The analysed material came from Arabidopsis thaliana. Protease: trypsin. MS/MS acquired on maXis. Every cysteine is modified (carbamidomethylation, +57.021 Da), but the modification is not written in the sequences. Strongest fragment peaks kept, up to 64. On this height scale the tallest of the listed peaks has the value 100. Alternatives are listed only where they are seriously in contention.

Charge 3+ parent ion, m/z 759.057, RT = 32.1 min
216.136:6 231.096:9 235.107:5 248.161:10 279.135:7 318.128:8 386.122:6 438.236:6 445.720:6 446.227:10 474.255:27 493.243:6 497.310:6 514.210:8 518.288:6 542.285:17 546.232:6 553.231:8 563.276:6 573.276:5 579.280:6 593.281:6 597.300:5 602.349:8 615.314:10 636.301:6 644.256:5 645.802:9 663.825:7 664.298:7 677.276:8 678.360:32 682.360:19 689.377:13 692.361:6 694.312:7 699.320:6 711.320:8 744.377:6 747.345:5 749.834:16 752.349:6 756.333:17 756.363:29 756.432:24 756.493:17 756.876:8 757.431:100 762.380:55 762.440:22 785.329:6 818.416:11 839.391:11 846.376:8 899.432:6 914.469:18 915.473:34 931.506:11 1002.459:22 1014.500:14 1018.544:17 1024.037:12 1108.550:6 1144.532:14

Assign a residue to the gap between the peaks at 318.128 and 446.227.
Difference 128.099, in line with lysine (K) (residue mass 128.095).

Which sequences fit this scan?
TESKPETLEEISLESKPETK (prob. 99%)

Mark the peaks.
231.096: b2 | 248.161: y2 | 318.128: b3 | 446.227: b4 | 474.255: y4 | 602.349: y5 | 663.825: b12-H2O++ | 682.360: y18+++ | 689.377: y6 | 699.320: int. PETLEE | 756.333: b7-NH3 | 818.416: y7 | 914.469: y8-NH3 | 915.473: y16++ | 931.506: y8 | 1014.500: b18++ | 1018.544: y9 | 1144.532: b10